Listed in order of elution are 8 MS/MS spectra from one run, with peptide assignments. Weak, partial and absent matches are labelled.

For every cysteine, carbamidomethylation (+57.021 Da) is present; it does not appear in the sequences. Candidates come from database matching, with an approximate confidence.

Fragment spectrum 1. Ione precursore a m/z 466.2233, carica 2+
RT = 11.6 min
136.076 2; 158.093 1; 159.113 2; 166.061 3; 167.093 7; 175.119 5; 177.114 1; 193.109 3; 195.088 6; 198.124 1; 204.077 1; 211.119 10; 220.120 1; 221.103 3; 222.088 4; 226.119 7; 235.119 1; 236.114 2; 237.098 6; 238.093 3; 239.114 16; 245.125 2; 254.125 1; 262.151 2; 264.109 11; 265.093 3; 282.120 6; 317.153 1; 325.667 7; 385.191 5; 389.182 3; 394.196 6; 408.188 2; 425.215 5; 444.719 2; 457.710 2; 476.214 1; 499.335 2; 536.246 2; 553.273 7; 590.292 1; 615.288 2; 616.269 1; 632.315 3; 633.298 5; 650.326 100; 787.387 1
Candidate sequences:
- [Carbamyl]-THPQYSR 99%
Theoretical neutral mass: 930.4308 Da | Taxon: Homo sapiens | Precursor neutral mass: 930.432 Da | Order not shown by the fragments: none
Matched peaks: 650.326 y5, 264.109 b2-H2O, 226.119 internal-PQ, 553.273 y4, 325.667 y5(2+), 282.120 b2, 394.196 y6(2+), 175.119 y1, 385.191 y6-H2O(2+), 633.298 y5-NH3, 425.215 y3, 389.182 internal-PQY, 632.315 y5-H2O, 408.188 y3-NH3, 536.246 y4-NH3, 245.125 y2-NH3, 136.076 Imm-Y, 262.151 y2, 457.710 p-NH3(2+), 235.119 internal-HP, 476.214 internal-PQYS, 198.124 internal-PQ-CO, 254.125 a2, 787.387 y6, 317.153 y5-NH3(2+), 158.093 y1-NH3

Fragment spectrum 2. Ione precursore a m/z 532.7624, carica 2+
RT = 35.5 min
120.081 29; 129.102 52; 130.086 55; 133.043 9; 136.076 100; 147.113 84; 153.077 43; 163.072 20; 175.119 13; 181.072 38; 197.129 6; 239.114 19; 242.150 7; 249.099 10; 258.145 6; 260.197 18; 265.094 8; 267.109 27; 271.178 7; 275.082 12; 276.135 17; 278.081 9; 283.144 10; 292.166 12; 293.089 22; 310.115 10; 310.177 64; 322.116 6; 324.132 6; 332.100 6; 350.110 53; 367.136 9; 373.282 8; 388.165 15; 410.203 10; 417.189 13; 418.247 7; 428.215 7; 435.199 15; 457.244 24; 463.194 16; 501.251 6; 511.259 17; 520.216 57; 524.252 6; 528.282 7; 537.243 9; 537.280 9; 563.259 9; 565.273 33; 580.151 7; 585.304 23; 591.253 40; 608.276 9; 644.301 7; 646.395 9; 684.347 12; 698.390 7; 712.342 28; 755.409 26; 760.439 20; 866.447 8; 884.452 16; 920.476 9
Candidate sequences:
- [Carbamyl]-HEGLGAFYK 99%
Theoretical neutral mass: 1063.5087 Da | Taxon: Homo sapiens | Precursor neutral mass: 1063.510 Da | Order not shown by the fragments: none
Matched peaks: 136.076 Imm-Y, 147.113 y1, 310.177 y2, 130.086 y1-NH3, 129.102 y1-H2O, 153.077 a1, 181.072 b1, 120.081 Imm-F, 755.409 y7, 457.244 y3, 585.304 y5, 511.259 y4-NH3, 276.135 internal-GAF, 884.452 y8, 292.166 y2-H2O, 310.115 b2, 537.243 b5, 608.276 b6, 367.136 b3, 866.447 y8-H2O, 528.282 y4, 242.150 internal-LGA, 698.390 y6, 524.252 p-NH3(2+)

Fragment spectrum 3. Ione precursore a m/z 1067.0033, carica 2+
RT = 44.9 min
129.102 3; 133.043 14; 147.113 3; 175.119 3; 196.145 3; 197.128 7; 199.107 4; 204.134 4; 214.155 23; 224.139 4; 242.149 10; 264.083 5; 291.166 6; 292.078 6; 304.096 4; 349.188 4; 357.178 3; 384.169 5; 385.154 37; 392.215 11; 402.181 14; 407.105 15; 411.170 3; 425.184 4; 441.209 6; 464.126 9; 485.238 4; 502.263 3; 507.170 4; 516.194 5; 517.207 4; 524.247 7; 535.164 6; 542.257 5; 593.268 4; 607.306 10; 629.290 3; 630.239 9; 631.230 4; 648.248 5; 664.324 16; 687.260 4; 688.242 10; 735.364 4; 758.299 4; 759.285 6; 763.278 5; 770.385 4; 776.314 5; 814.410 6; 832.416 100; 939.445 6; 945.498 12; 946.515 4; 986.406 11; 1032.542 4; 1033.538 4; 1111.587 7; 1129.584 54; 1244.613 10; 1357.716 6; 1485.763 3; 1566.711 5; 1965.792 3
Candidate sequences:
- QICMDGALDPSLPAGSQTSGK 99%
Theoretical neutral mass: 2131.9878 Da | Taxon: Homo sapiens | Precursor neutral mass: 2131.992 Da | Order not shown by the fragments: Q1-I2, M4-D5, G6-A7, S16-Q17
Matched peaks: 832.416 y9, 1129.584 y12, 385.154 b3-NH3, 214.155 a2, 664.324 y7, 407.105 internal-CMD, 402.181 b3, 133.043 Imm-C(cam), 945.498 y10, 392.215 y4, 986.406 b9-H2O, 1244.613 y13, 607.306 y6, 688.242 b6-NH3, 242.149 b2, 464.126 internal-CMDG, 630.239 b5-H2O, 1111.587 y12-H2O, 814.410 y9-H2O, 292.078 internal-CM, 441.209 internal-PAGSQ, 759.285 b7-NH3, 291.166 y3, 648.248 b5, 542.257 internal-PAGSQT, 384.169 b3-H2O, 776.314 b7, 516.194 b4-NH3, 264.083 internal-CM-CO, 304.096 internal-MDG, 224.139 b2-H2O, 758.299 b7-H2O, 204.134 y2, 735.364 y8, 1033.538 y11 iso1, 1032.542 y11, 687.260 b6-H2O, 357.178 internal-DGAL, 129.102 y1-H2O, 502.263 y5-H2O, 1485.763 y16, 147.113 y1

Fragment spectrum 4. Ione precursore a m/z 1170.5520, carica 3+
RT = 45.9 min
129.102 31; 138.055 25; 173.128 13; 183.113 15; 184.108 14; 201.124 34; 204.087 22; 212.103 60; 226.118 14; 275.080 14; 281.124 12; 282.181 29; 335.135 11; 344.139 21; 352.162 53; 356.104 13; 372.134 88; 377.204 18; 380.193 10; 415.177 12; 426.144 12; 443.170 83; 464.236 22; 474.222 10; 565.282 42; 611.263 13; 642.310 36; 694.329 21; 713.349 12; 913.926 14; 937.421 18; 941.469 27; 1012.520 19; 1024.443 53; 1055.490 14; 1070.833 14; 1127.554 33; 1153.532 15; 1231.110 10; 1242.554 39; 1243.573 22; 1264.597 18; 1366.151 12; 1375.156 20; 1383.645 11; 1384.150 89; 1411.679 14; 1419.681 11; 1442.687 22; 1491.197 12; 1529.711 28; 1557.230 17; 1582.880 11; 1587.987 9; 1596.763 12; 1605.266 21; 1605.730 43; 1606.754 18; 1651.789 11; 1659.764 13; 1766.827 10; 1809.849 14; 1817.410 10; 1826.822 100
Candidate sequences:
- ISVPNCAPAASSLDGNKPAESSLAFSNEETSTEK as its M+1 isotope 80%
- ISVPN[Deamidated]CAPAASSLDGNKPAESSLAFSNEETSTEK 10%
A deamidated peptide is hard to tell from a heavier isotope of the unmodified one.
Taxon: Homo sapiens | Precursor neutral mass: 3508.634 Da (M+1 peak)
Matched peaks for the first candidate: 1826.822 y17, 1384.150 y27(2+), 372.134 internal-PNC, 443.170 internal-PNCA, 212.103 internal-PN, 1024.443 y9, 565.282 y5, 1242.554 y11, 201.124 b2, 129.102 y1-H2O, 282.181 b3-H2O, 1529.711 y14, 1442.687 y13, 464.236 y4, 694.329 y6, 1375.156 y27-H2O(2+), 1264.597 y24(2+), 377.204 y3, 937.421 y8, 183.113 b2-H2O, 913.926 y17(2+), 275.080 internal-NC, 184.108 internal-PN-CO, 611.263 internal-PNCAPA, 173.128 a2, 1491.197 y29-NH3(2+), 1383.645 b14, 1419.681 y28(2+)

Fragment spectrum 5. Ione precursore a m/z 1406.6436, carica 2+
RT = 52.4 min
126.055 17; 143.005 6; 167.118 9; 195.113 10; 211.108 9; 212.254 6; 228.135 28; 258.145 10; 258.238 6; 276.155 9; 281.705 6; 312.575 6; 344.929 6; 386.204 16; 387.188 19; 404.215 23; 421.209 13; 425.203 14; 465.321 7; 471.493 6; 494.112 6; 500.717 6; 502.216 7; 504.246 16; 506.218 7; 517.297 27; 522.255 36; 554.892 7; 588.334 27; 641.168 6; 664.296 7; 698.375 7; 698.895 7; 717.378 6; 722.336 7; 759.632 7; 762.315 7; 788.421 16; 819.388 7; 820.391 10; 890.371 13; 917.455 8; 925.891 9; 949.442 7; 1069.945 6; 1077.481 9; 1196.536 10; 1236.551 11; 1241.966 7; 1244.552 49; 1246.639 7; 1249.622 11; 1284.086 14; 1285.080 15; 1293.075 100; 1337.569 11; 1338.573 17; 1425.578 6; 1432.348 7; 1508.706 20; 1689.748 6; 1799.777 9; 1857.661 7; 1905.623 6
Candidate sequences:
- VQPPPETPAEEEMETETEAEALQEK 90%
Theoretical neutral mass: 2811.2644 Da | Taxon: Homo sapiens | Precursor neutral mass: 2811.273 Da | Order not shown by the fragments: V1-Q2, P4-E18, E24-K25
Matched peaks: 1293.075 y23(2+), 1244.552 y22(2+), 522.255 internal-PPPET, 228.135 b2, 517.297 y4, 588.334 y5, 404.215 y3, 387.188 y3-NH3, 788.421 y7, 386.204 y3-H2O, 1284.086 y23-H2O(2+), 425.203 internal-PPET, 421.209 internal-PPPE, 258.145 y2-H2O, 195.113 internal-PP, 211.108 b2-NH3, 167.118 internal-PP-CO, 276.155 y2, 717.378 y6

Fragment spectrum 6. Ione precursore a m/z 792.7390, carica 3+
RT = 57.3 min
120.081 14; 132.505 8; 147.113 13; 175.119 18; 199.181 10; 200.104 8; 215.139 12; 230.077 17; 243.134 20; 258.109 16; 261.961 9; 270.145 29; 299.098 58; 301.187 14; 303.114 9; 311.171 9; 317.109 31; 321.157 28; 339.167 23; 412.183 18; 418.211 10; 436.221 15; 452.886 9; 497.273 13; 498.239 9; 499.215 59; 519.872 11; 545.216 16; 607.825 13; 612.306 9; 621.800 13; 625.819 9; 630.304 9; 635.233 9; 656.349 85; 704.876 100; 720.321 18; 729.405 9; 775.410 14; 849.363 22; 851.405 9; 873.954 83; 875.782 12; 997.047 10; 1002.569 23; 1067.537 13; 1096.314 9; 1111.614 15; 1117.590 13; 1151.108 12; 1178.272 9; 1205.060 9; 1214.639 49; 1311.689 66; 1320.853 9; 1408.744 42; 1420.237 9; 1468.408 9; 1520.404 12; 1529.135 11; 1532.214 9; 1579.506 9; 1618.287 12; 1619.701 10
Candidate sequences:
- [Carbamyl]-GESLSLPGPSPPPDGTEQVIISR 90%
Theoretical neutral mass: 2375.1969 Da | Taxon: Homo sapiens | Precursor neutral mass: 2375.195 Da | Order not shown by the fragments: G1-E2, L4-L6, P7-S10, D14-S22
Matched peaks: 704.876 y13(2+), 656.349 y12(2+), 873.954 y17(2+), 1311.689 y12, 499.215 b5-H2O, 299.098 b3-H2O, 1214.639 y11, 1408.744 y13, 317.109 b3, 339.167 internal-PGPS, 412.183 b4-H2O, 175.119 y1, 230.077 b2, 258.109 internal-EQ, 436.221 internal-PGPSP, 607.825 y11(2+), 1117.590 y10, 612.306 b6-H2O, 630.304 b6

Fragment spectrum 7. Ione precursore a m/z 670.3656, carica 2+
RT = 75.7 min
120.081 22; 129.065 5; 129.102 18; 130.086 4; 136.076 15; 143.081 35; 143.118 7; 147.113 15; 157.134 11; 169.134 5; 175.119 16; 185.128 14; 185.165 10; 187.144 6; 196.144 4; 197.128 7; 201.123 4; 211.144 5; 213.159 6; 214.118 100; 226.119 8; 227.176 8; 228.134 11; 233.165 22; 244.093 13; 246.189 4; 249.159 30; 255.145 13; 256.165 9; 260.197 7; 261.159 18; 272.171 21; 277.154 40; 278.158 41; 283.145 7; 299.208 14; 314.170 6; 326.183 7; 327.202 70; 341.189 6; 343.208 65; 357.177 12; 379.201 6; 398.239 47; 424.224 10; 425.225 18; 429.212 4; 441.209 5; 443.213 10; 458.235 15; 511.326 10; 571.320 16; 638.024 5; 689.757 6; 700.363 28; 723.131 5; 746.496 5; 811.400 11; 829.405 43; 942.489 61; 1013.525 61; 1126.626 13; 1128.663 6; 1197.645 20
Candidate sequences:
- [Carbamyl]-VALALEELDAPR 99%
Theoretical neutral mass: 1338.7143 Da | Taxon: Homo sapiens | Precursor neutral mass: 1338.717 Da | Order not shown by the fragments: none
Matched peaks: 214.118 b2, 327.202 b3, 343.208 y3, 1013.525 y9, 942.489 y8, 398.239 b4, 829.405 y7, 143.081 b1, 700.363 y6, 272.171 y2, 1197.645 y11, 175.119 y1, 571.320 y5, 458.235 y4, 299.208 a3, 185.128 internal-AL, 255.145 y2-NH3, 157.134 internal-AL-CO, 811.400 y7-H2O, 511.326 b5, 443.213 internal-ALEE, 256.165 internal-ALA, 326.183 y3-NH3, 314.170 internal-ALE, 441.209 y4-NH3

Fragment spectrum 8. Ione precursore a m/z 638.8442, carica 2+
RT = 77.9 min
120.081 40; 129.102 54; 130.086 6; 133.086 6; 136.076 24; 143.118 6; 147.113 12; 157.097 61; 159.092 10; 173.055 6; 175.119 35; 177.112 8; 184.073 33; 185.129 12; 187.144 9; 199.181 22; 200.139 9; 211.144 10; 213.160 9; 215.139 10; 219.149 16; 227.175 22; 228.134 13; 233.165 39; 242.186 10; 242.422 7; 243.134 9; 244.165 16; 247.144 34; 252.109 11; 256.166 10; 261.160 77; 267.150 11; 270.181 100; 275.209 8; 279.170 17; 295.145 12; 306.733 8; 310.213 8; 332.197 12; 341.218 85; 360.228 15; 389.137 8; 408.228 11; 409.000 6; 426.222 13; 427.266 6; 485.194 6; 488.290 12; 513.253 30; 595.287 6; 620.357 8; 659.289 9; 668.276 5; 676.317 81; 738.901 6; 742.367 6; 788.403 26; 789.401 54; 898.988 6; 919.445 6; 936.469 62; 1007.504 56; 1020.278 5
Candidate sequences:
- [Carbamyl]-LLAFLYSGGHR 99%
Theoretical neutral mass: 1275.6724 Da | Taxon: Homo sapiens | Precursor neutral mass: 1275.674 Da | Order not shown by the fragments: G8-H10
Matched peaks: 270.181 b2, 341.218 b3, 676.317 y6, 261.160 internal-FL, 936.469 y8, 157.097 b1, 1007.504 y9, 129.102 a1, 789.401 y7, 120.081 Imm-F, 233.165 internal-FL-CO, 175.119 y1, 513.253 y5, 136.076 Imm-Y, 426.222 y4, 488.290 b4, 332.197 internal-LAF, 185.129 internal-LA, 252.109 internal-GGH, 242.186 a2, 659.289 y6-NH3, 919.445 y8-NH3

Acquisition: Sample organism: Homo sapiens. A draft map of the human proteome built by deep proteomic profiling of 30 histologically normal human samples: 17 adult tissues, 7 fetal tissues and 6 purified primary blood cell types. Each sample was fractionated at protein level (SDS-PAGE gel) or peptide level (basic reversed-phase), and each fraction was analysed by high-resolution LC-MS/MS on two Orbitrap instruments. The sample: clinical group: histologically normal; time: adult; material: monocytes; extract: basic reversed-phase peptide fractionation; method: basic reversed-phase fractionation, LTQ Orbitrap Elite; fraction: 07. Digestion of the proteins employed trypsin. Precursor fragmentation: HCD.